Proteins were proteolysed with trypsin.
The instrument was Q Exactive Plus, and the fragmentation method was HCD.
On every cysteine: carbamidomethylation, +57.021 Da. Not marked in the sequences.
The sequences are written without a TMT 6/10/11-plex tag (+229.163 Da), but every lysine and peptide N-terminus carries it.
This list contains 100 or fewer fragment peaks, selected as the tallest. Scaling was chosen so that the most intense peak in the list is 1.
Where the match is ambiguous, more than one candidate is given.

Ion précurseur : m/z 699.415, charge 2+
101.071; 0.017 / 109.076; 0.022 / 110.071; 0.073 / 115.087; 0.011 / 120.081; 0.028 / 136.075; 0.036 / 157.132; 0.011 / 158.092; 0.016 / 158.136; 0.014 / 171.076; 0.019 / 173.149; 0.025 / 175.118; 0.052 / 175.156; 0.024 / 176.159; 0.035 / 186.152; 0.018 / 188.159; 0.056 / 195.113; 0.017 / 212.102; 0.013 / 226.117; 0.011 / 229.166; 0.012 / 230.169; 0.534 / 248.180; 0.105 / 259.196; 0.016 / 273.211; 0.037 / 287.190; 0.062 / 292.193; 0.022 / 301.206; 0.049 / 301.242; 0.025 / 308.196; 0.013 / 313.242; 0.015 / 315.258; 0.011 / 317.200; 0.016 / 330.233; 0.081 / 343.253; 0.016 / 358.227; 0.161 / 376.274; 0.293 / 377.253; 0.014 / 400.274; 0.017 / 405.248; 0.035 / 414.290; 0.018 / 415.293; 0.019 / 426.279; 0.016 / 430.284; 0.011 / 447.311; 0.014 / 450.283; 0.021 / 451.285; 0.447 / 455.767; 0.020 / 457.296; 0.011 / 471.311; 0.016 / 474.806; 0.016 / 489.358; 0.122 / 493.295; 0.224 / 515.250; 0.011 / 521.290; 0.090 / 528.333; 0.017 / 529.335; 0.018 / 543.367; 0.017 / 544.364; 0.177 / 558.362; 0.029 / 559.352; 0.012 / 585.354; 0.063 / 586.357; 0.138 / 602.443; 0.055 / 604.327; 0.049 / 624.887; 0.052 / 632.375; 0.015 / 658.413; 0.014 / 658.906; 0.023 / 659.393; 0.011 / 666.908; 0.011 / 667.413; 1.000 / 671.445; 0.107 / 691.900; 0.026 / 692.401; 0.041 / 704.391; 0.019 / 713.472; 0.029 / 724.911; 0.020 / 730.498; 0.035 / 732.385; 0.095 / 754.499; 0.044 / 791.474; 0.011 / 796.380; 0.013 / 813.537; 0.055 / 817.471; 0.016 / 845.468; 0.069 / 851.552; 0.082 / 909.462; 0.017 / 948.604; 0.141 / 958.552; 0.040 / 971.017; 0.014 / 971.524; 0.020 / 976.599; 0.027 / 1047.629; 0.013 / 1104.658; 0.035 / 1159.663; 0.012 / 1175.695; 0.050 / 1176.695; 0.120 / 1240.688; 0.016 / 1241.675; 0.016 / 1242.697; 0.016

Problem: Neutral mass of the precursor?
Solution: 1396.815 Da [(m/z − 1.00728) × 2].

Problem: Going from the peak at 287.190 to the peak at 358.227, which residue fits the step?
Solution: The interval measures 71.037 and matches alanine (A), residue mass 71.037.

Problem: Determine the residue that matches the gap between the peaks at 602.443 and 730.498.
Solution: Taking the difference yields 128.055, in agreement with glutamine (Q), residue mass 128.059.

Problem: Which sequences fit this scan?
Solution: GAYM[+15.9949]QLLK 0.99

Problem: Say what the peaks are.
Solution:
Imm-Q: 101.071
Imm-Y: 136.075
cleaved tag: 230.169
a1: 259.196
b1: 287.190
a2: 330.233
b2: 358.227
y1: 376.274
y2: 489.358
a3: 493.295
b3: 521.290
y3: 602.443
b4-CH4SO: 604.327
precursor-CH4SO²⁺: 667.413
y4-NH3: 713.472
y4: 730.498
b5-CH4SO: 732.385
b5: 796.380
y5-CH4SO: 813.537
b6-CH4SO: 845.468
b6: 909.462
b7-CH4SO: 958.552
y6-CH4SO: 976.599

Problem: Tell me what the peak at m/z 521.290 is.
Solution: The ion observed at m/z 521.290 is b3. It represents the first 3 residues (GAY), charge 1+.

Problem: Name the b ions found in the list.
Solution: b1, b2, b3, b5 and b6.

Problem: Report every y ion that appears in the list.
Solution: y1, y2, y3 and y4.